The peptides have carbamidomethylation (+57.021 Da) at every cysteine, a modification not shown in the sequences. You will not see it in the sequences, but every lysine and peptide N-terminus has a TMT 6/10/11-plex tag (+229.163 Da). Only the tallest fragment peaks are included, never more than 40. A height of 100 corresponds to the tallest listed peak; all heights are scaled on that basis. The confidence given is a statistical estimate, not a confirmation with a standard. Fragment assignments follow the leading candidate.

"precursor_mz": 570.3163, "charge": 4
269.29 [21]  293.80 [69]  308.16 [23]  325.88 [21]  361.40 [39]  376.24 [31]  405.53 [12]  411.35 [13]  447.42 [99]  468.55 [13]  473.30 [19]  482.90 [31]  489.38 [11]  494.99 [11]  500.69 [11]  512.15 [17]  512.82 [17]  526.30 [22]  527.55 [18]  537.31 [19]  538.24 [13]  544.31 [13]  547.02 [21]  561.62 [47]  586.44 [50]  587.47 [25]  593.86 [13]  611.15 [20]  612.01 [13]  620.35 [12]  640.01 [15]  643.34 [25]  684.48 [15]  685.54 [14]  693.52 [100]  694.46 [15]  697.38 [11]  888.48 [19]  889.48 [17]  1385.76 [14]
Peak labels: y1 (376.24) | y2 (489.38) | y3 (586.44) | y3^2+ (293.80) | y6^2+ (447.42) | y7^2+ (482.90) | y8^2+ (547.02) | y10^2+ (640.01) | y11^2+ (697.38) | b3 (473.30) | b4 (544.31) | b5 (643.34) | b9^2+ (500.69) | b11^2+ (593.86) | b13 (1385.76) | b13^2+ (693.52) | b4-H2O (526.30) | b13-H2O^2+ (684.48) | y3 M+1 (587.47)
Sequence: EGGAVGGQDGEQAPPLPIK [99%]
Mods: only the fixed ones
Elemental formula: C94[13C]8H166N24[15N]2O32
Mass error: -0.4 ppm
Explained intensity: 60%
Cleavages seen: 11 of 18
Protein: Low-density lipoprotein receptor-related protein 10 (LRP10, Q7Z4F1)
Residues: 601-619
Species: Homo sapiens
Measured neutral mass: 2277.236 Da
Residues whose order the peaks leave open: E1-G3, G6-Q8, G10-E11, P14-L16

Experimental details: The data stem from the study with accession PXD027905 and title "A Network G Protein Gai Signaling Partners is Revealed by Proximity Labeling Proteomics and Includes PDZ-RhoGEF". The sample was prepared from Homo sapiens. The protease used was trypsin. Mass spectrometer: Orbitrap Fusion. Fragmentation method: CID. MS2 resolution: low (0.5 m/z tolerance).